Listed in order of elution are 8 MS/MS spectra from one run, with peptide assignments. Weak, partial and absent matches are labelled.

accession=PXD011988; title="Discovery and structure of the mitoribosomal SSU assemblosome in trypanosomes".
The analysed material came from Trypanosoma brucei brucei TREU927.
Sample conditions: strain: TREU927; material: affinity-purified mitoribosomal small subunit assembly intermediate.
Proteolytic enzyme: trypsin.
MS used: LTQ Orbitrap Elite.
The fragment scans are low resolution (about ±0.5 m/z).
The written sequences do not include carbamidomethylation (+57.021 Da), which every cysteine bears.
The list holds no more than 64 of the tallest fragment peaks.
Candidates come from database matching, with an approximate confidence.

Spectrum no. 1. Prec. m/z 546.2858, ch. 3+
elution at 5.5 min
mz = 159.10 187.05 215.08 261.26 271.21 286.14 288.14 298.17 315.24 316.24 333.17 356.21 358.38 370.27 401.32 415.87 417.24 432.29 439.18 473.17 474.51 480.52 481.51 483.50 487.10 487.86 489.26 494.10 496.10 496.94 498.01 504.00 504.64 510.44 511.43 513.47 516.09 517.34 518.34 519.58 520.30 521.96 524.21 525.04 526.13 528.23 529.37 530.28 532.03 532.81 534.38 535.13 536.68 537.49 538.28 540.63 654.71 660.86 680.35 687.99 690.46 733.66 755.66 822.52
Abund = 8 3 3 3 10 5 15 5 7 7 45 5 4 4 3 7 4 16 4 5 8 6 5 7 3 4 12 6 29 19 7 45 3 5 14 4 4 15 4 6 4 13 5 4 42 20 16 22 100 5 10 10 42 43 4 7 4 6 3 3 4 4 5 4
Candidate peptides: no reliable match

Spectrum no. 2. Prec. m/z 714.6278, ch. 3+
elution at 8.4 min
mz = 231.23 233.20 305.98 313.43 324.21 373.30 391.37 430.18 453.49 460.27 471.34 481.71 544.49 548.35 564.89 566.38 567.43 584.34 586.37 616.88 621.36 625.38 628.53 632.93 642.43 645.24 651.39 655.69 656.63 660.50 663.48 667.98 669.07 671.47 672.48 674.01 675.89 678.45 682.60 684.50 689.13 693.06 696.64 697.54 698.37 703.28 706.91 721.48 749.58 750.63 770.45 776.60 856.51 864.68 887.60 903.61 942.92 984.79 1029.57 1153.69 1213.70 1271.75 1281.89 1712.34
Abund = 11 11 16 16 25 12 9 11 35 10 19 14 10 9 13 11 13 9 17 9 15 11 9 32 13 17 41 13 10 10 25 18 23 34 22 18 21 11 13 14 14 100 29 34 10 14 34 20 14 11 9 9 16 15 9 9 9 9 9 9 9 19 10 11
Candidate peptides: no confident match

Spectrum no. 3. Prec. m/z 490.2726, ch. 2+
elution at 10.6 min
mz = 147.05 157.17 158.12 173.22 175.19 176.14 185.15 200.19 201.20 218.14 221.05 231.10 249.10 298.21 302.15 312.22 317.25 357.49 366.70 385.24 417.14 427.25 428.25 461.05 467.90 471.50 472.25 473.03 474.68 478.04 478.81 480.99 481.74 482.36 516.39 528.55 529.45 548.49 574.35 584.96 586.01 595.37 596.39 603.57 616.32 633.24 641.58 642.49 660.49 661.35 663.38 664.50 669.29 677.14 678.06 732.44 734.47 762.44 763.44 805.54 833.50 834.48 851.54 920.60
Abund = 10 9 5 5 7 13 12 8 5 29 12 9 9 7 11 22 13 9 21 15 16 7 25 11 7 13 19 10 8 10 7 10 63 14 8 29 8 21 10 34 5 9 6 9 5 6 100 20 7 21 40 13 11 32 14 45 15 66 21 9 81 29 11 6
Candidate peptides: {"RVEMFVAK": "80%"}
Peak labels: b(7) = 833.50, b(6) = 762.44, p-H2O++ = 481.74, b(5) = 663.38, b(7) iso1 = 834.48, y(2) = 218.14, b(6) iso1 = 763.44, a(6) = 734.47, b(3) = 385.24, b(5) iso1 = 664.50, y(3) = 317.25, y(1) = 147.05, y(5) = 595.37, y(2)-H2O = 200.19, b(4) = 516.39, y(5)++ = 298.21

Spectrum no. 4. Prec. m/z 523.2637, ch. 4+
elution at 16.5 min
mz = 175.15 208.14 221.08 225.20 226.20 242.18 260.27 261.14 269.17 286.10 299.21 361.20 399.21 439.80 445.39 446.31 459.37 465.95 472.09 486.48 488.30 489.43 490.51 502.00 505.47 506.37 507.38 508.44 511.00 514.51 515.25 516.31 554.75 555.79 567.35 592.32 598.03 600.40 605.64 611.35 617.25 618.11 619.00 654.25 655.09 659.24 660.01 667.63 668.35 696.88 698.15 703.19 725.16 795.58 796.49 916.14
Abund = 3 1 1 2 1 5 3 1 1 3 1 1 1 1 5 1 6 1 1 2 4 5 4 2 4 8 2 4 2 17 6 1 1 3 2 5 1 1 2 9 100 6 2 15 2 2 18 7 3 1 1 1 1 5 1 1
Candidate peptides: {"IQGQSKDPQMVMSRDELK": "95%"}
Calculated monoisotopic mass: 2089.0296 Da; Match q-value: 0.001; Protein's organism: Trypanosoma brucei
Peak labels: y(16)+++ = 617.25, y(17)+++ = 660.01, b(5) = 514.51, b(16)+++ or y(16)-H2O+++ = 611.35, y(11)++ = 667.63, y(11)+++ = 445.39, y(8)++ = 489.43, y(2) = 260.27

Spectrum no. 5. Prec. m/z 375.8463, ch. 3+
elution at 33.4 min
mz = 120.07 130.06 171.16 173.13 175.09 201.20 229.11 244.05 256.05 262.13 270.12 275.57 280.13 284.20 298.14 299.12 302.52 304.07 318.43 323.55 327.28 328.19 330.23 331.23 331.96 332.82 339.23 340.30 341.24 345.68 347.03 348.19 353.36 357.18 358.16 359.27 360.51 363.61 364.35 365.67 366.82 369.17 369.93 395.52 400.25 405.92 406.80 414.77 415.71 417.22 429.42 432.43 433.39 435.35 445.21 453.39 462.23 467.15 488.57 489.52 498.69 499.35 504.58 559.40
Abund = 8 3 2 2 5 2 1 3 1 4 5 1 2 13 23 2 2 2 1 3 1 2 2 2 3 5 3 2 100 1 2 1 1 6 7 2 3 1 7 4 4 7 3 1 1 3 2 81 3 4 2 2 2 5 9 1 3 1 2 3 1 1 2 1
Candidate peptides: no peptide assigned

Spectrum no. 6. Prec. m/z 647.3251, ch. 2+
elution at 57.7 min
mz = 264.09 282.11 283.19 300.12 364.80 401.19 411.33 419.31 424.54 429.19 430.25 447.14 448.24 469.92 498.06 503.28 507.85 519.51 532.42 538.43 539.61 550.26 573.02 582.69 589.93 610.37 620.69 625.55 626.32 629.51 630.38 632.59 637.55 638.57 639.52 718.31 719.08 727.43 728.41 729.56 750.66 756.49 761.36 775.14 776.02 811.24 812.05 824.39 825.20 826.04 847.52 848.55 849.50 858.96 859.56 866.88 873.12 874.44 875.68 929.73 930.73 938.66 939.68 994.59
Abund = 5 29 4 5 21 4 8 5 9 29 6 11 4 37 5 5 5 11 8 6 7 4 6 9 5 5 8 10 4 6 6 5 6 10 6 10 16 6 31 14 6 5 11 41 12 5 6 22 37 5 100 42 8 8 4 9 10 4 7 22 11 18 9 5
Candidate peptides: {"DPSFPLVESFR": "75%"}
Peak labels: y(7) = 847.52, y(7) iso1 = 848.55, b(4)-H2O = 429.19, b(3)-H2O = 282.11, b(4) = 447.14, p-H2O++ = 638.57, y(7)++ = 424.54, b(4)-H2O iso1 = 430.25, y(4) = 538.43, b(3) = 300.12, b(7) = 756.49, y(8) = 994.59, a(4) = 419.31, b(4) iso1 = 448.24

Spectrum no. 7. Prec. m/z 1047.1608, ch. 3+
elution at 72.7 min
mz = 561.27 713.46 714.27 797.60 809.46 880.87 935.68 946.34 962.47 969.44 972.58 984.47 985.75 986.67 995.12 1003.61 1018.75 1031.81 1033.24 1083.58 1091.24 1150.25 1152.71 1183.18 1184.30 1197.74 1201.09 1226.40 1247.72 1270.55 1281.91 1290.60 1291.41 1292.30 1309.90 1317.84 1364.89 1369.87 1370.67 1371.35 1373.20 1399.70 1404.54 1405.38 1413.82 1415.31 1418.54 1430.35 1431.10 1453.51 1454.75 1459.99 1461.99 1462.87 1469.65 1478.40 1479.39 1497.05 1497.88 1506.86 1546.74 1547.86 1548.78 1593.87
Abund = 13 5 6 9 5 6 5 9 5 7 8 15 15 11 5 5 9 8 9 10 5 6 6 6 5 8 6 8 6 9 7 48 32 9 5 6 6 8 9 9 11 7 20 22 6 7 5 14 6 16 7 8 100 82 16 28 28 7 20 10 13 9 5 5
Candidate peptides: no peptide assigned

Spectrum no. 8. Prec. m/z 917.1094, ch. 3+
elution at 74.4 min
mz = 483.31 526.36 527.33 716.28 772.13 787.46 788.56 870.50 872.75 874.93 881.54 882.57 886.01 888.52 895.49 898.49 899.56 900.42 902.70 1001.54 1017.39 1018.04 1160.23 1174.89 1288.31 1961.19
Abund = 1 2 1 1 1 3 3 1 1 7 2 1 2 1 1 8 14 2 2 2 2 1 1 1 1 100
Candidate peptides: {"GFLLDAVTALGADGECSNDALQEQVR": "60%"}
Peak labels: y(16)++ = 874.93, y(19)++ = 1017.39, b(10) = 1001.54, b(9) = 888.52